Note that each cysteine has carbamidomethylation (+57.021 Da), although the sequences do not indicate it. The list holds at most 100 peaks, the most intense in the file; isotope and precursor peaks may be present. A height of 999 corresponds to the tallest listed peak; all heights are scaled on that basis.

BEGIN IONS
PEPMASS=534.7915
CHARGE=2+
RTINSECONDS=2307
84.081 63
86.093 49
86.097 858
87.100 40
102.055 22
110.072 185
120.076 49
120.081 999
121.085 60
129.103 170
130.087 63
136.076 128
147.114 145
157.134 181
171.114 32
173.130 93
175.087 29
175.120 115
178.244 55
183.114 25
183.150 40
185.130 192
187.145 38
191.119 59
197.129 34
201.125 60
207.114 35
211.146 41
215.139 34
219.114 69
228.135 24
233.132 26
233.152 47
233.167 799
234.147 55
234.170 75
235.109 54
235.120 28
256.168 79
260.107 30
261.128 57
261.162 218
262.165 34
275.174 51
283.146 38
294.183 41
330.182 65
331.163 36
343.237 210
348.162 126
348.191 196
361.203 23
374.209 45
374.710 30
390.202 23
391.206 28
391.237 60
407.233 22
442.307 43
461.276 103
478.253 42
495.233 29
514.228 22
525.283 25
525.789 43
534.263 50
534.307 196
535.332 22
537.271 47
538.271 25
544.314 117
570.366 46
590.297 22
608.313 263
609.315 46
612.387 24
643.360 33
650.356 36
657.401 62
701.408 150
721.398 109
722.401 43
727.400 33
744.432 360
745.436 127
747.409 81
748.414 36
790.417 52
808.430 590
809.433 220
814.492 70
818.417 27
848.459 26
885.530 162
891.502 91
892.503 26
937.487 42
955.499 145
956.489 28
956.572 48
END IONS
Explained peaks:
| m/z | ion |
|---|---|
| 147.114 | y1 +K |
| 234.147 | y2 +S |
| 361.203 | y6++ |
| 808.430 | y7 +S |
| 955.499 | y8 +F |
| 478.253 | y8++ |
| 261.162 | b2 +LF |
| 348.191 | b3 +S |
| 461.276 | b4 +I |
| 608.313 | b5 +M(ox) |
| 721.398 | b6 +I |
| 129.103 | y1-H2O |
| 130.087 | y1-NH3 |
| 331.163 | y3-NH3 |
| 544.314 | y5-CH4SO |
| 657.401 | y6-CH4SO |
| 744.432 | y7-CH4SO |
| 790.417 | y7-H2O |
| 891.502 | y8-CH4SO |
| 937.487 | y8-H2O |
| 330.182 | b3-H2O |
| 590.297 | b5-H2O |
| 818.417 | b7-NH3 |
| 233.167 | a2 |
| 525.789 | parent-H2O++ |
| 173.130 | internal-SI-CO |
| 183.114 | internal-SI-H2O |
| 201.125 | internal-SI |
| 207.114 | internal-FS-CO |
| 228.135 | internal-IN |
| 233.132 | internal-IM(ox)-CO |
| 235.109 | internal-FS |
| 261.128 | internal-IM(ox) |
| 348.162 | internal-SIM(ox) |
| 495.233 | internal-FSIM(ox) |
| 84.081 | immonium K-NH3 |
| 86.097 | immonium L/I |
| 120.081 | immonium F |
| 87.100 | immonium L/I 13C |
| 121.085 | immonium F 13C |
| 234.170 | a2 13C |
| 262.165 | b2 13C |
| 609.315 | b5 13C |
| 722.401 | b6 13C |
| 745.436 | y7-CH4SO 13C |
| 809.433 | y7 13C |
| 892.503 | y8-CH4SO 13C |
Call: LFSIM(ox)INSK
Posterior probability: 0.99
Alternative assignments: -
Chemical formula: C48H81N11O14S
Calculated mass: 1067.5685 Da
Error: -0.1 ppm
Share of listed intensity explained: 68%
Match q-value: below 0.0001
Precursor neutral mass: 1067.568 Da
Probably mixed in: LAALMQVPVK, 2+, precursor 535.32. Ions: b2 185.130, b3 256.168, y3 343.237, y4 442.307, y5 570.366, y6 701.408, y7 814.492, y8 885.530, y9 956.572

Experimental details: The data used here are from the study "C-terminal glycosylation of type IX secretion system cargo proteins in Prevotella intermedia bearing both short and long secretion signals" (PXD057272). Sample: Prevotella intermedia ATCC 25611 = DSM 20706. Sample details: strain: ATCC 25611; medium: brain-heart infusion and tryptic soy broth with hemin, vitamin K and cysteine; time: 24 h growth. The peptides result from digestion with trypsin. Instrument = Orbitrap Fusion Lumos.